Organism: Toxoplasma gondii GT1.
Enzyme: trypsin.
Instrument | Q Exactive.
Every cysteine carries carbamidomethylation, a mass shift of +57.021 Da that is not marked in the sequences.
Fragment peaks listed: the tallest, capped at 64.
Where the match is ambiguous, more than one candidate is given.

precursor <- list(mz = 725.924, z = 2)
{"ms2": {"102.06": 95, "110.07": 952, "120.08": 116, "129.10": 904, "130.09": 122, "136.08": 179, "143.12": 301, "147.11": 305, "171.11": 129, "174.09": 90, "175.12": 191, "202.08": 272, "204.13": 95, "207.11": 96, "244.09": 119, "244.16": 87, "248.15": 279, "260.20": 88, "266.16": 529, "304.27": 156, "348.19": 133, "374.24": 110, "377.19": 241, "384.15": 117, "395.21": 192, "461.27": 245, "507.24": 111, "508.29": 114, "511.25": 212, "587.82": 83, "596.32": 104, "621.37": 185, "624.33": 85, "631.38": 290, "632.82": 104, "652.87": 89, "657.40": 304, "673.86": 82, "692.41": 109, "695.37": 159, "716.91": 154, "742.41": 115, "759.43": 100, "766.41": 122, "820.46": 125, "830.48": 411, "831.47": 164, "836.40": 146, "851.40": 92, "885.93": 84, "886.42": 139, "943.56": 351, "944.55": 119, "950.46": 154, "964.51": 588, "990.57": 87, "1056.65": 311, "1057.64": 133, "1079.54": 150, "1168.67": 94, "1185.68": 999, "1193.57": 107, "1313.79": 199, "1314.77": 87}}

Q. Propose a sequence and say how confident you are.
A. HKELLAQGLSNLK 0.99

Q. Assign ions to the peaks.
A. 147.11 is y1, 260.20 is y2, 374.24 is y3, 461.27 is y4, 631.38 is y6, 759.43 is y7, 830.48 is y8, 943.56 is y9, 1056.65 is y10, 1185.68 is y11, 1313.79 is y12, 657.40 is y12 2+, 266.16 is b2, 395.21 is b3, 508.29 is b4, 621.37 is b5, 692.41 is b6, 820.46 is b7, 990.57 is b9, 596.32 is b11 2+, 652.87 is b12 2+, 129.10 is y1-H2O, 130.09 is y1-NH3, 742.41 is y7-NH3, 1168.67 is y11-NH3, 248.15 is b2-H2O, 377.19 is b3-H2O, 587.82 is b11-NH3 2+, 716.91 is precursor-H2O 2+, 143.12 is internal GL-CO, 171.11 is internal GL, 174.09 is internal SN-CO, 202.08 is internal SN, 102.06 is Imm-E, 110.07 is Imm-H

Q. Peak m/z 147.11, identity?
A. m/z 147.11 is identified as y1, representing the last residue (K), charge 1+.

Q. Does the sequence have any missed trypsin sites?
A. 1 (after K2).